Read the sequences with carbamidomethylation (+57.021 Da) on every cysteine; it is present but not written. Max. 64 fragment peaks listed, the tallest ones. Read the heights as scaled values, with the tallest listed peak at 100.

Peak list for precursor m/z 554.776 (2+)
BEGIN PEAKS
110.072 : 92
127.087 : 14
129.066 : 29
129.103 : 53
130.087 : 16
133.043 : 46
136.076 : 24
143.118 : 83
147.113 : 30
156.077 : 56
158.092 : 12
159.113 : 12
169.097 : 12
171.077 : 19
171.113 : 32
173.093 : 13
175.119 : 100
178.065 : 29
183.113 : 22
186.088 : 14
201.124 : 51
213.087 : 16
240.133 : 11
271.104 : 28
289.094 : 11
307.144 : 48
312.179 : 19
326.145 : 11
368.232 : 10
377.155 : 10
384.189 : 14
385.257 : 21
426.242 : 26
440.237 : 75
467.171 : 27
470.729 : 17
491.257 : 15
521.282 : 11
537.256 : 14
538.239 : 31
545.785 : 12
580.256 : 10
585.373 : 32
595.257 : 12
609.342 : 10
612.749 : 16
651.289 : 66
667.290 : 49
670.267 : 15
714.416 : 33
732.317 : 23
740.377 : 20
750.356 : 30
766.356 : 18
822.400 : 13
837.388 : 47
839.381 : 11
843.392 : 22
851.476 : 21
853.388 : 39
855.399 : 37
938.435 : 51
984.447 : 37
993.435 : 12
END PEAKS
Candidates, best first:
- GITSVCQSTR (99%)
Mods: only the fixed ones; Intensity explained: 27%
Explained peaks:
mz,ion
133.043,C(cam) immonium
143.118,a2+
158.092,y1-NH3+
171.113,b2+
175.119,y1+
326.145,y5++
491.257,y4+
651.289,y5+
750.356,y6+
837.388,y7+
938.435,y8+

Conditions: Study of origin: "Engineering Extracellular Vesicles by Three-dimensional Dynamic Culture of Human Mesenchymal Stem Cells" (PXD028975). The sample is from Homo sapiens. The study asks how growing human bone marrow mesenchymal stem cells as 3D aggregates under wave motion changes the yield, cargo and function of their extracellular vesicles compared with standard 2D culture. EV protein cargo from 2D and 3D cultures was profiled by proteomics in triplicate, with each sample split into high-pH fractions. Recorded for this sample: strain: primary bone marrow mesenchymal stem cells; material: extracellular vesicles from conditioned medium; treatment: 3D dynamic aggregate culture; medium: alpha-MEM with 10% EV-depleted fetal bovine serum; extract: PEG precipitation, S-trap digest, high pH reversed-phase fractionation. The sample was digested using trypsin. Data acquired on Q Exactive HF.